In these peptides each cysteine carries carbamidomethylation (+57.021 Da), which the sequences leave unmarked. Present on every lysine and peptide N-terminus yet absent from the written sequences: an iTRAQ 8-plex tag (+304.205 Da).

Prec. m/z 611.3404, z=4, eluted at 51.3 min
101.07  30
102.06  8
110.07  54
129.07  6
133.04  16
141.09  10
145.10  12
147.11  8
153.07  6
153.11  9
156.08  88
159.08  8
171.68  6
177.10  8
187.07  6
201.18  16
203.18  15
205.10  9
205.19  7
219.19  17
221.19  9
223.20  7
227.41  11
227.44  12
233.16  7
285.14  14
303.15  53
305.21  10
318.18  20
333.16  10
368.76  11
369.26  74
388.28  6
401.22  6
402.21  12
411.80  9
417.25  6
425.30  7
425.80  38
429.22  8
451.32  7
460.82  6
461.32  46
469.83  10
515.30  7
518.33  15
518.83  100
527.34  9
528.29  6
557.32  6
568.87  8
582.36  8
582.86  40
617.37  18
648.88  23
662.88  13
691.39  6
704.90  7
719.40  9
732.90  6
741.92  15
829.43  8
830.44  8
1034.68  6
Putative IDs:
* KLADQCTGLQGFLVFH | 0.99
PTMs: only the fixed ones; Theoretical neutral mass: 2441.3351 Da; Precursor error: -1.0 ppm; Observed mass: 2441.332 Da; Stretches of unproven order: T7-G8, L9-Q10, G11-F12
What each peak is:
101.07  immonium Q
110.07  immonium H
133.04  immonium C(cam)
156.08  y(1)+
159.08  internal TG
177.10  internal GF-CO
187.07  internal AD
205.10  internal GF
285.14  y(2)-H2O+
303.15  y(2)+
318.18  internal GFL
333.16  internal QGF
369.26  b(1)++
402.21  y(3)+
425.80  b(2)++
461.32  b(3)++
515.30  y(4)+
518.83  b(4)++
582.86  b(5)++
662.88  b(6)++
704.90  b(7)-NH3++
719.40  y(6)+
732.90  b(8)-H2O++
741.92  b(8)++

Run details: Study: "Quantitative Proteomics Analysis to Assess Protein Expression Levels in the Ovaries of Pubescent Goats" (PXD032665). Organism: Capra hircus. The sample: strain: Anhui white goat; material: ovary; itraq mix: prepubertal and pubertal ovaries. Proteins were cut into peptides with trypsin. Instrument used: Q Exactive HF.